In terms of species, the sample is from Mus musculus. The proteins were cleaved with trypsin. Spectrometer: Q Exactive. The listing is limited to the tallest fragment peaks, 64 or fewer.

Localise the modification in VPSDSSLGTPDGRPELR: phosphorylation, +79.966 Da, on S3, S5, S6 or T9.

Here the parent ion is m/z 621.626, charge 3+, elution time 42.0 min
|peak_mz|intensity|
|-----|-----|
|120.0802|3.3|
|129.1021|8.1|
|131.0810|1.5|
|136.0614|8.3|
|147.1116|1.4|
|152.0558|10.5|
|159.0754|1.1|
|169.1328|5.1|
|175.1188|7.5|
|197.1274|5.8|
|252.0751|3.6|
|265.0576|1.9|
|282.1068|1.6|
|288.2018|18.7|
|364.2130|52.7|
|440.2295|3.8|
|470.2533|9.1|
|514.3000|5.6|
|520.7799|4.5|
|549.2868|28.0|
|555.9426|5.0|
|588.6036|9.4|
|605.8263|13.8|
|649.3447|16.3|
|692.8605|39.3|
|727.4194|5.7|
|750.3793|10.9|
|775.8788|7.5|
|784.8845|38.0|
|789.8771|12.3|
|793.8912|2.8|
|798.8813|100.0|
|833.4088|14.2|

The site that agrees with y13++ at 692.8605 and y14++ at 750.3793 is S3 and not S5. Take y12++ at 649.3447, y13++ at 692.8605 and y14++ at 750.3793: this evidence fits S3 and not S6. Putting the modification on S3 matches y10++ at 549.2868, y12++ at 649.3447 and y13++ at 692.8605; putting it on T9 does not. The modification is on S3: VPS(+79.97)DSSLGTPDGRPELR.

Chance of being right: 99%
Identified fragments: 175.1188 is y1+ | 288.2018 is y2+ | 514.3000 is y4+ | 727.4194 is y6+ | 364.2130 is y6++ | 470.2533 is y8++ | 520.7799 is y9++ | 549.2868 is y10++ | 605.8263 is y11++ | 649.3447 is y12++ | 692.8605 is y13++ | 750.3793 is y14++ | 588.6036 is y16+++ | 197.1274 is b2+ | 784.8845 is y15-H3PO4++ | 833.4088 is y16-H3PO4++ | 169.1328 is a2+ | 131.0810 is GT-CO internal | 159.0754 is GT internal | 265.0576 is PS(+79.97) internal